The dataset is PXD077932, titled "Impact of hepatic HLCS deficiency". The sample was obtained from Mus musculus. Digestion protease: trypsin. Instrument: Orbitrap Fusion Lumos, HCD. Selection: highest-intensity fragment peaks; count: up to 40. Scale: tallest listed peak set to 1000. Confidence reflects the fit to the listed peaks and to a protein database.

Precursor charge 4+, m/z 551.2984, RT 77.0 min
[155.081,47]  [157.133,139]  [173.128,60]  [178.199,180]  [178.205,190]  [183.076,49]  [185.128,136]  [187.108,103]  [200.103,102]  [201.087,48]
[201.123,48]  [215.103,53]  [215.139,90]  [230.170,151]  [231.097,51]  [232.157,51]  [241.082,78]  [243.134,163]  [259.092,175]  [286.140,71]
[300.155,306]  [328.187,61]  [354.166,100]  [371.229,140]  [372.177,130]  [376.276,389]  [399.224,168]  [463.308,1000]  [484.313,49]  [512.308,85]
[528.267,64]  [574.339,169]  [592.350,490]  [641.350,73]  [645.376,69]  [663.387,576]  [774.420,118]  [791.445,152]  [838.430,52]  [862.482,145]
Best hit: LADVLEQSLEELAQAESK(+229.16)
ID confidence: near certain
Calculated monoisotopic mass: 2201.1630 Da
Share of listed intensity explained: 92%
Organism: Mus musculus
Order not shown by the fragments: L1-A2, Q7-L12
Labelled peaks:
376.276	y(1)+
463.308	y(2)+
232.157	y(2)++
592.350	y(3)+
663.387	y(4)+
791.445	y(5)+
862.482	y(6)+
185.128	b(2)+
300.155	b(3)+
399.224	b(4)+
512.308	b(5)+
641.350	b(6)+
574.339	y(3)-H2O+
645.376	y(4)-H2O+
774.420	y(5)-NH3+
838.430	b(8)-H2O+
157.133	a(2)+
371.229	a(4)+
484.313	a(5)+
173.128	int. SL-CO
183.076	int. AE-H2O
187.108	int. DV-CO
200.103	int. AQ
201.087	int. AE
201.123	int. SL
215.103	int. DV
215.139	int. LE-CO
231.097	int. EE-CO
241.082	int. EE-H2O
243.134	int. LE
259.092	int. EE
286.140	int. ADV
328.187	int. DVL
354.166	int. LEE-H2O
372.177	int. LEE
230.170	intact tag